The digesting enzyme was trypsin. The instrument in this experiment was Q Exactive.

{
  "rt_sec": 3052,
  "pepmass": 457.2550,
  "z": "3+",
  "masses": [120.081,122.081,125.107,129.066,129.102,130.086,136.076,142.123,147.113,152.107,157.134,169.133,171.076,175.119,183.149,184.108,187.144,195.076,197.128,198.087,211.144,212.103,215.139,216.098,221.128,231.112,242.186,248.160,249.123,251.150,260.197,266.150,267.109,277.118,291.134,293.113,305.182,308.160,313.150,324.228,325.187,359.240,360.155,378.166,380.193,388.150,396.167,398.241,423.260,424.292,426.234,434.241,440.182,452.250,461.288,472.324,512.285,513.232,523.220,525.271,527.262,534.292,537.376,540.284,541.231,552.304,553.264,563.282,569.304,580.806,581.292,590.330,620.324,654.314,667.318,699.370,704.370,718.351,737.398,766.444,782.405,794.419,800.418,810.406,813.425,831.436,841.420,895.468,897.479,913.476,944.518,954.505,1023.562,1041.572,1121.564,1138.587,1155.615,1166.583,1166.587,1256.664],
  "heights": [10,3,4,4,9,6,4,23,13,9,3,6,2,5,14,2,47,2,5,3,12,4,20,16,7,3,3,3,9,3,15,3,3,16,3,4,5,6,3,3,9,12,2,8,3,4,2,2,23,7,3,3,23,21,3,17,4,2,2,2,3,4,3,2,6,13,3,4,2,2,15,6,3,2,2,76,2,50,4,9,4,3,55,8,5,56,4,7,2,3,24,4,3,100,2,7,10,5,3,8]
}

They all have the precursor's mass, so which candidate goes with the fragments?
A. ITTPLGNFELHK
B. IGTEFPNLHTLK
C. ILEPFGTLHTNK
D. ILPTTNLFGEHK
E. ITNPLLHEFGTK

E
Matched b and y ions: 4 for A, 3 for B, 2 for C, 3 for D and 13 for E.

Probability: 99%
Interpreted peaks:
y_9	1041.572
y_7	831.436
y_6	718.351
a_2	187.144
y_8	944.518
y_4	452.250
b_2	215.139
EF internal	277.118
TN internal	216.098
y_5	581.292
PL-CO internal	183.149
y_1	147.113
PL internal	211.144
y_10	1155.615
Imm-F	120.081
y_1-H2O	129.102
NPL internal	325.187
EF-CO internal	249.123
y_11	1256.664
y_10-NH3	1138.587
y_1-NH3	130.086
PLLHE internal	590.330
b_2-H2O	197.128
y_7-H2O	813.425
y_3	305.182
y_5-H2O	563.282
y_9-H2O++	512.285
NP internal	212.103
PLLHEF internal	737.398
TNP internal	313.150
y_11-NH3++	620.324
PLL internal	324.228
LHEF internal	527.262
LHE internal	380.193
PLLH internal	461.288
LH internal	251.150
HE internal	267.109
y_9-H2O	1023.562
y_2	248.160
TN-H2O internal	198.087
y_4-H2O	434.241
b_4	426.234
y_10-H2O++	569.304
NP-CO internal	184.108
a_4	398.241